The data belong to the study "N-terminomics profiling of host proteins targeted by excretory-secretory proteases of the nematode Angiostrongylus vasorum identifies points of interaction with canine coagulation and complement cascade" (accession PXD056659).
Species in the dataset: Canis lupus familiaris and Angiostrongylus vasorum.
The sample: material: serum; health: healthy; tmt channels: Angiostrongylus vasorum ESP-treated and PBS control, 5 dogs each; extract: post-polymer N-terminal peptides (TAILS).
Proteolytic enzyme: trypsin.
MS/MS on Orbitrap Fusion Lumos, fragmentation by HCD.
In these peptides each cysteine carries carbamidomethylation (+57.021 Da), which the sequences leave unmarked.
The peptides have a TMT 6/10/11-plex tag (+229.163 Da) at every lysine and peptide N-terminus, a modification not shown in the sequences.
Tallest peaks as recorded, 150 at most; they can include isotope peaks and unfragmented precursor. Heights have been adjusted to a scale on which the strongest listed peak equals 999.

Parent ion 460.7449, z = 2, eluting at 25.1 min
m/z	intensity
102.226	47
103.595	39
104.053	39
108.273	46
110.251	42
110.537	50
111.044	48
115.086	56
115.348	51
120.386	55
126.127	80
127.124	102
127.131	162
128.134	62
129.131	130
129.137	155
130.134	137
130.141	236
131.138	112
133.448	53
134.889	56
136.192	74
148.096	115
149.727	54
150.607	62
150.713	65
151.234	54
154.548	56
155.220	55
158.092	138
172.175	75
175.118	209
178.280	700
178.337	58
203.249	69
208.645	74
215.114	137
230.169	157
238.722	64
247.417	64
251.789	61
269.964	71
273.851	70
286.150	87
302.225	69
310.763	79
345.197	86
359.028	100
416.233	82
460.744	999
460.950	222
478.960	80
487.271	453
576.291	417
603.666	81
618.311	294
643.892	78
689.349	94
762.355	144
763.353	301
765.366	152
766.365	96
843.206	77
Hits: {"DAAMAGR": "firm, 99%"}
PTMs: only the fixed ones | Monoisotopic mass: 919.4748 Da | Share of listed intensity explained: 53% | Cleavages seen: 6 of 6 | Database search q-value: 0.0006
Annotation: immonium M at 104.053; tag reporter at 126.127; tag reporter at 127.124; tag reporter at 127.131; tag reporter at 128.134; tag reporter at 129.131; tag reporter at 129.137; tag reporter at 130.134; tag reporter at 130.141; tag reporter at 131.138; y1-NH3 at 158.092; y1 at 175.118; y2-NH3 at 215.114; whole tag at 230.169; y3-NH3 at 286.150; b1 at 345.197; b2 at 416.233; parent++ at 460.744; b3 at 487.271; y6 at 576.291; b4 at 618.311; b5 at 689.349